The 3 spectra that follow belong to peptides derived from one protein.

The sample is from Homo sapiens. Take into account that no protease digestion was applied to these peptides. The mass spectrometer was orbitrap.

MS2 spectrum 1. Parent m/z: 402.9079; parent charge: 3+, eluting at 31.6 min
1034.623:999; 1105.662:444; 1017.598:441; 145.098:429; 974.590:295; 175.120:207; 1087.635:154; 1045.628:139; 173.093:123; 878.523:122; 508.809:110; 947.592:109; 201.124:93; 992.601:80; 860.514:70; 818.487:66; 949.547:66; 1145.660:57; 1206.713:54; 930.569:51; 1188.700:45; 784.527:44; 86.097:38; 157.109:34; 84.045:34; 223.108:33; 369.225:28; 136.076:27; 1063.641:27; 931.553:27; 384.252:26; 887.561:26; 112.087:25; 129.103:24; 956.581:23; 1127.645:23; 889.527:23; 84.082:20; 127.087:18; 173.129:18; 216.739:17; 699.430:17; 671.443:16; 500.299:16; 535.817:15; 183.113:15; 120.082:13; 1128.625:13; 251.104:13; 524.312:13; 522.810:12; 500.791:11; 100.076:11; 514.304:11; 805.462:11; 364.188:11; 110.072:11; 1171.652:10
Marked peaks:
1034.623	y(8)
1105.662	y(9)
1017.598	y(8)-NH3
145.098	a(2)
175.120	y(1)
173.093	b(2)
508.809	y(8)-H2O^2+
947.592	y(7)
1206.713	precursor
930.569	y(7)-NH3
784.527	y(6)
86.097	imm(L/I)
157.109	y(1)-H2O
223.108	internal-SY-CO
369.225	y(9)^3+
136.076	imm(Y)
384.252	y(6)-NH3^2+
112.087	imm(R-NH3)
671.443	y(5)
251.104	internal-SY
805.462	b(7)
364.188	internal-SYL
Candidates, best first:
1. TASYLIRARR (high)

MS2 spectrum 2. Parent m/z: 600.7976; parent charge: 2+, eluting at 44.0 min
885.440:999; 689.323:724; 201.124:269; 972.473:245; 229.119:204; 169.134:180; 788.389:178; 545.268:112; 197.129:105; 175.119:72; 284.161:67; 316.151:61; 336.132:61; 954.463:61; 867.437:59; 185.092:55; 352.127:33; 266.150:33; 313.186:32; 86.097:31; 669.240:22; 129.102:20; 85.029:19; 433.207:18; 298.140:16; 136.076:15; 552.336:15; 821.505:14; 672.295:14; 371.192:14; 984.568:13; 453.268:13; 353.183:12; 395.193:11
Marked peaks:
885.440	y(9)
689.323	y(7)
201.124	a(2)
972.473	y(10)
229.119	b(2)
169.134	internal-PV-CO
788.389	y(8)
545.268	y(5)
197.129	internal-PV
175.119	y(1)
284.161	internal-SPV
316.151	b(3)
954.463	y(10)-H2O
867.437	y(9)-H2O
185.092	internal-SP
266.150	internal-SPV-H2O
86.097	imm(L/I)
298.140	b(3)-H2O
672.295	y(7)-NH3
371.192	internal-SPVS
395.193	b(4)-H2O
Candidates, best first:
1. DLSPVSGPGTDR (high)

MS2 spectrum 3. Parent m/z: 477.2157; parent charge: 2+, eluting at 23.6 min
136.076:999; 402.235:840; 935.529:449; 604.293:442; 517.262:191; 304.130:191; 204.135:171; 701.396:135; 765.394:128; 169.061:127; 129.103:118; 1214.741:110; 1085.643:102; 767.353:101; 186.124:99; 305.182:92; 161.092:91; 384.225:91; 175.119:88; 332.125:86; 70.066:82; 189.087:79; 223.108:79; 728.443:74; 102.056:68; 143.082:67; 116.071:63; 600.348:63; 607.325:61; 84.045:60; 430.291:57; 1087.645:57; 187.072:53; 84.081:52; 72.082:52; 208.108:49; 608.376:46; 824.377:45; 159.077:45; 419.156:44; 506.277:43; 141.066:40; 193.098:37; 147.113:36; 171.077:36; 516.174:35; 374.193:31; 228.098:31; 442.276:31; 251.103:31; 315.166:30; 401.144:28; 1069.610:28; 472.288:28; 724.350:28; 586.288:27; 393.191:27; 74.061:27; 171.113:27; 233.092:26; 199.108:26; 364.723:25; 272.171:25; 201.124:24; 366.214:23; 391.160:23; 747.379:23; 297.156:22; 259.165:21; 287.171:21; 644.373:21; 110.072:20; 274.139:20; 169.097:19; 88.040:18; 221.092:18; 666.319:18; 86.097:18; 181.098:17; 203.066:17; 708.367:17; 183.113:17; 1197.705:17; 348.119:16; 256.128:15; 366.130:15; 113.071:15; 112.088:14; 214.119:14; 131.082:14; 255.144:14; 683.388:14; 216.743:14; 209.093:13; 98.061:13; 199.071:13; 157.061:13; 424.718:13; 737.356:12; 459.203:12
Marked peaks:
136.076	imm(Y)
402.235	y(4)
604.293	y(6)
517.262	y(5)
204.135	y(2)
169.061	b(2)-H2O
129.103	y(1)-H2O
767.353	y(7)
186.124	y(2)-H2O
305.182	y(3)
384.225	y(4)-H2O
332.125	b(3)-H2O
70.066	imm(P)
223.108	internal-YS-CO
102.056	a(1)
84.045	imm(E-H2O)
187.072	b(2)
84.081	imm(K-NH3)
824.377	y(8)
159.077	a(2)
419.156	b(4)-H2O
193.098	internal-GY-CO
147.113	y(1)
251.103	internal-YS
586.288	y(6)-H2O
74.061	imm(T)
171.113	internal-PT-CO
233.092	internal-YS-H2O
199.108	internal-PT
287.171	y(3)-H2O
88.040	imm(D)
221.092	internal-GY
181.098	internal-PT-H2O
203.066	internal-SD
348.119	internal-YSD-H2O
256.128	internal-PTG
366.130	internal-YSD
Candidates, best first:
1. EGYSDPTGK (high)

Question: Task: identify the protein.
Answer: 5,6-dihydroxyindole-2-carboxylic acid oxidase (TYRP1, P17643).

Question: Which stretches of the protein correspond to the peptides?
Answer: DLSPVSGPGTDR (44-55), EGYSDPTGK (360-368), TASYLIRARR (496-505).

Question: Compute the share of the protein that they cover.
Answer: A total of 31 of 537 residues (6%).